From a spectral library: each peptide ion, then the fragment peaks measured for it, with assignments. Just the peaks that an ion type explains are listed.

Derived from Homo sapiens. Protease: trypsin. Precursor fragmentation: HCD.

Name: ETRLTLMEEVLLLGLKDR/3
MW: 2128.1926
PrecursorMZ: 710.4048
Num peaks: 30
175.1189 29 y1
187.1441 6 internal-LT-CO
213.1597 3 internal-VL
215.1387 4 internal-LT
227.1758 3 internal-LL
241.0817 3 internal-EE-H2O
259.0919 3 internal-EE
290.1443 3 y2
294.6784 4 y5^2
351.2181 10 y6^2
358.1584 4 internal-EEV
407.7603 6 y7^2
418.2423 12 y3
464.3079 3 y8^2
531.3260 6 y4
552.2742 15 b9^2
588.3468 100 y5
601.8091 10 b10^2
701.4318 64 y6
714.4173 6 b6
797.4853 5 y7-NH3
814.5140 48 y7
827.4501 5 b7-H2O
845.4528 12 b7
927.5970 36 y8
956.4943 4 b8-H2O
974.4965 13 b8
1103.5427 39 b9
1202.5979 25 b10
1315.6931 16 b11
Reliability: 99%